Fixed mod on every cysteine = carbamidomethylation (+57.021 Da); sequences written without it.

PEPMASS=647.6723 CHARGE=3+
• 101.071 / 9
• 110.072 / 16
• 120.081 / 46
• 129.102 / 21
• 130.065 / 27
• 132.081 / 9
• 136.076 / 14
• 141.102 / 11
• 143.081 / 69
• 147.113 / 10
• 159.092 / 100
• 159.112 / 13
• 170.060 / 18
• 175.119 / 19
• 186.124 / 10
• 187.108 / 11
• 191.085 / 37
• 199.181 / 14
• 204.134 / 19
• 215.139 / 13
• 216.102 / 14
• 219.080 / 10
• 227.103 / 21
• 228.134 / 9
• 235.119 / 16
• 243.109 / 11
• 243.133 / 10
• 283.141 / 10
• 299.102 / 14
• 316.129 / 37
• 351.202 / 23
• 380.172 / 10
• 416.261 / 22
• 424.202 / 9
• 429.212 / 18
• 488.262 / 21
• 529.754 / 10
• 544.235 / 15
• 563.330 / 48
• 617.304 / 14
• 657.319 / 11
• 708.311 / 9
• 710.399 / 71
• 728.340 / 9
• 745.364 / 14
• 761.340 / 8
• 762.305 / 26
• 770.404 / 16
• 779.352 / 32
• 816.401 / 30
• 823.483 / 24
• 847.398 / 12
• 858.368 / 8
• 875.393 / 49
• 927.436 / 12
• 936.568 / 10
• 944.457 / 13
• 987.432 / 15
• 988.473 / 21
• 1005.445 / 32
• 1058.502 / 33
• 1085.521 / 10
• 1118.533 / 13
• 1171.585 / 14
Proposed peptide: DLIWELLNQAQEHFGK [fairly confident]
PTMs: none; Formula: C89H133N23O26; Theoretical neutral mass: 1939.9792 Da; Explained intensity: 36%; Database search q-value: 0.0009; Precursor neutral mass: 1939.995 Da; Stretches of unproven order: D1-E5
Fragment ions:
imm(Q): 101.071
imm(H): 110.072
imm(F): 120.081
y1-H2O: 129.102
y1: 147.113
imm(W): 159.092
y2-H2O: 186.124
y2-NH3: 187.108
y2: 204.134
y3: 351.202
int(IWE): 429.212
y4: 488.262
y9++: 529.754
y5: 617.304
b5: 657.319
y6-NH3: 728.340
y6: 745.364
b6: 770.404
y7: 816.401
y8-NH3: 927.436
y8: 944.457
y9: 1058.502
y10: 1171.585

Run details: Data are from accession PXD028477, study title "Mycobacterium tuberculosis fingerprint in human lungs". The study covers Homo sapiens and Mycobacterium tuberculosis H37Rv. Conditions of this sample: material: exhaled breath condensate; extract: total protein, trypsin digest. Proteins were proteolysed with trypsin. What were the spectra measured on? Q Exactive HF-X.